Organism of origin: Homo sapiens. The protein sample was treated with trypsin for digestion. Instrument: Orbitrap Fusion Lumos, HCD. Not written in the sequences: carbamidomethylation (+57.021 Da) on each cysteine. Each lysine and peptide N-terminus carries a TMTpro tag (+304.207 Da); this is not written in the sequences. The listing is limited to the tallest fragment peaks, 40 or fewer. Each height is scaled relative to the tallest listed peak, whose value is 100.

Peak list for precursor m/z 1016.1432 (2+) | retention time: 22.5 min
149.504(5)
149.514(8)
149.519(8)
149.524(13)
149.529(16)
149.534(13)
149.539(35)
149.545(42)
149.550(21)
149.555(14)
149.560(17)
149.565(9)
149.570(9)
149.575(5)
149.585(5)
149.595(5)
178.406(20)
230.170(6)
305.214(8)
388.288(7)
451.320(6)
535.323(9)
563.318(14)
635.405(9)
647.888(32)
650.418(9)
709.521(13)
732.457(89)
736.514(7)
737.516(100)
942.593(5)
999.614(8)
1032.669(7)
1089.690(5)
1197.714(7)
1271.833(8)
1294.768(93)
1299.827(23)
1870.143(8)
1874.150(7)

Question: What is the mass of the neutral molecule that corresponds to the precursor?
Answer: Mass (neutral) 2030.272 Da, computed as (m/z − 1.00728) × 2.

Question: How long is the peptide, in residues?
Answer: It has 11 residues.

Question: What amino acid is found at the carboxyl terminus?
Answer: Lysine (K)

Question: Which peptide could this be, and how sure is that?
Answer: KPPTGPLPPSK (99%)

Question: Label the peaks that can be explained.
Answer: whole tag (305.214); y1 (451.320); internal-PPTGPL (563.318); y3 (635.405); y10(2+) (647.888); b7(2+) (650.418); a1 (709.521); y4 (732.457); b1 (737.516); y6 (942.593); y7 (999.614); b4 (1032.669); b5 (1089.690); y9 (1197.714); a7 (1271.833); y10 (1294.768); b7 (1299.827)

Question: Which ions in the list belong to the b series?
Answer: b1, b4, b5 and b7.

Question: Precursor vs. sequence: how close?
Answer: Taking 1016.1428 as the calculated m/z, the error equals +0.4 ppm.

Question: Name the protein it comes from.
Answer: Protein PRRC2A (PRRC2A, P48634), residues 1196 to 1206.